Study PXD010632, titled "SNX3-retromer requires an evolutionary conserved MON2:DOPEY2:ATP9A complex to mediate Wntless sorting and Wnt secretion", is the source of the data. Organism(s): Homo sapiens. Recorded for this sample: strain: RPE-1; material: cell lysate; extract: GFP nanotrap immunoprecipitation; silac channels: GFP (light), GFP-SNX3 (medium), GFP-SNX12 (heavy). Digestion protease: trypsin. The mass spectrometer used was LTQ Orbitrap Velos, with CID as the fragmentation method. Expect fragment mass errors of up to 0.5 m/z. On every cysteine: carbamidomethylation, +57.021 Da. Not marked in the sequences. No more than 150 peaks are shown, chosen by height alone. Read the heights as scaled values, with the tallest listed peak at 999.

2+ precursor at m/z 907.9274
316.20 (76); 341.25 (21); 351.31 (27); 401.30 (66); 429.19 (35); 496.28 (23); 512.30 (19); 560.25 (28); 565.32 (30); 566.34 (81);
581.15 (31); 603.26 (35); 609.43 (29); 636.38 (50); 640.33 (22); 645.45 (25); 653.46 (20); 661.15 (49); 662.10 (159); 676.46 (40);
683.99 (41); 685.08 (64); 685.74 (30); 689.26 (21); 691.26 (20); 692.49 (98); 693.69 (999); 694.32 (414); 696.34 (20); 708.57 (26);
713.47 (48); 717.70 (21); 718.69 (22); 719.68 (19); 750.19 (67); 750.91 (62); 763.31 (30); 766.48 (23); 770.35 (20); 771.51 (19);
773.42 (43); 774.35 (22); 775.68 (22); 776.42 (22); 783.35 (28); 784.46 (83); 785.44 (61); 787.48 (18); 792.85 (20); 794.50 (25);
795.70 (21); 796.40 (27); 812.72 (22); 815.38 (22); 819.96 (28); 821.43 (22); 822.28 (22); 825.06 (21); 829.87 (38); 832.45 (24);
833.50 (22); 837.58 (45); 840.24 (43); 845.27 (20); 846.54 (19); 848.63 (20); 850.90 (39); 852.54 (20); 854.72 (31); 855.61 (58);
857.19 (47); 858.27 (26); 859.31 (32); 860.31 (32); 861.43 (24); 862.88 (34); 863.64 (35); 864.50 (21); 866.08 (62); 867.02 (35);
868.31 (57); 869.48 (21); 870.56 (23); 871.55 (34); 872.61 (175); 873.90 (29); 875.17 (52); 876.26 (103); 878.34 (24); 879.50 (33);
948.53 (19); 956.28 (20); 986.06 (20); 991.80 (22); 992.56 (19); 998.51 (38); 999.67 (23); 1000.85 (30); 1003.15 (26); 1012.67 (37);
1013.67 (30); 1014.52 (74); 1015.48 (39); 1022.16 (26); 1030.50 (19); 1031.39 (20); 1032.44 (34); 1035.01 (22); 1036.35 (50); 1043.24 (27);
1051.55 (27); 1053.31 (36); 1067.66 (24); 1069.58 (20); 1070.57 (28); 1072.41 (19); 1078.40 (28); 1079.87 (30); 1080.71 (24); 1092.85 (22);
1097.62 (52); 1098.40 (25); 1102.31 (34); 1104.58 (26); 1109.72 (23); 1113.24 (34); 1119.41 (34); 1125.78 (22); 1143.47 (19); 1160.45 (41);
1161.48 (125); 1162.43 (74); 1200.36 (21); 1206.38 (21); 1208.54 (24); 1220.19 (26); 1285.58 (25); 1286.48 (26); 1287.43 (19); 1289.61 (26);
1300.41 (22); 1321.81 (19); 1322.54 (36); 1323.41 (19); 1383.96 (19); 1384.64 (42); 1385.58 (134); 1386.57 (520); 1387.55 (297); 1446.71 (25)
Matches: {"AEDIPQM(+15.99)DDAFSQTVK(+4.03)": "very high"}
Modified residues: oxidation on M7 and a SILAC label on K16
Elemental formula: C76H115[2H]4N19O30S
Share of listed intensity explained: 37%
Cleavages seen: 10 of 15
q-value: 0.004
Species: Homo sapiens
Identified fragments:
351.31,y3
566.34,y5
713.47,y6
784.46,y7
1014.52,y9
1161.48,y10
1289.61,y11
1386.57,y12
693.69,y12^2
872.61,y15^2
316.20,b3
429.19,b4
1031.39,b9
766.48,y7-H2O
783.35,b7-H2O
1015.48,y9 iso1
1162.43,y10 iso1
1387.55,y12 iso1